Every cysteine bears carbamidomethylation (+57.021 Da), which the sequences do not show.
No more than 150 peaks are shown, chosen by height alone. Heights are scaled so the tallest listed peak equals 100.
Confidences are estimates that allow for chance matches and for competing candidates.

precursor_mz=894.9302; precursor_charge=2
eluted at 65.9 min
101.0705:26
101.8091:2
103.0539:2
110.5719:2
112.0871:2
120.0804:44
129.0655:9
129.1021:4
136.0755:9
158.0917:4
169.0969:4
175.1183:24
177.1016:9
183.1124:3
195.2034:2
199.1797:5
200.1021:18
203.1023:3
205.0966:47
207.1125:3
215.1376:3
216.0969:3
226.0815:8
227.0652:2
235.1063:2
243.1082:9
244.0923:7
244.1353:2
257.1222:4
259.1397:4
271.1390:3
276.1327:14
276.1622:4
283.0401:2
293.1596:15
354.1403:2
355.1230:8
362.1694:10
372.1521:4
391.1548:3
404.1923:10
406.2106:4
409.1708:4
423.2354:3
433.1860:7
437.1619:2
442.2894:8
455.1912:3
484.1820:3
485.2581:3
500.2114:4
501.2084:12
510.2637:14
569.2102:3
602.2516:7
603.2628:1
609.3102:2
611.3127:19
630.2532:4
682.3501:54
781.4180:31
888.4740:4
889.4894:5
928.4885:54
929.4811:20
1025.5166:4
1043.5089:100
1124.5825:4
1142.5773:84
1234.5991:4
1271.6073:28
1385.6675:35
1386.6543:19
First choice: FGAQNEVDFVATSFTR, 99%
Modifications: none
Formula: C80H117N21O26
Mass error: -1.1 ppm
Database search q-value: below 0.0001
From protein: Pyruvate kinase (HMPREF9195_00293, A0AA87NN21)
Position in protein: 179-194
Precursor neutral mass: 1787.846 Da
Residues whose order the peaks leave open: F1-G2
Assignments: 1043.51 = y9; 1142.58 = y10; 928.49 = y8; 682.35 = y6; 205.10 = b2; 120.08 = imm F; 1385.67 = y12; 781.42 = y7; 1271.61 = y11; 101.07 = imm Q; 175.12 = y1; 611.31 = y5; 200.10 = int AQ; 276.13 = b3; 510.26 = y4; 501.21 = b5-17; 404.19 = b4; 362.17 = int VDF; 129.07 = int GA; 177.10 = a2; 243.11 = int QN; 226.08 = int NE-18; 244.09 = int NE; 372.15 = int QNE; 257.12 = int GAQ; 259.14 = y2-17; 630.25 = b6-17; 276.16 = y2; 1025.52 = y9-18; 1124.58 = y10-18; 406.21 = y3-17; 158.09 = y1-17; 216.10 = int NE-28; 207.11 = int SF-28; 423.24 = y3; 235.11 = int SF; 112.09 = imm R-17; 354.14 = int QNE-18

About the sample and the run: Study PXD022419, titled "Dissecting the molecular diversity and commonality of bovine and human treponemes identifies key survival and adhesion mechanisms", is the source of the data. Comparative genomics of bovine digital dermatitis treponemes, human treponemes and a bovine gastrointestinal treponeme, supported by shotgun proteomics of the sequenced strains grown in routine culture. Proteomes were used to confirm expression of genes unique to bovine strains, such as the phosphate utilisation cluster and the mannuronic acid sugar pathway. Sample conditions: material: cell pellet. Proteolysis was carried out with trypsin. Acquired on Q Exactive.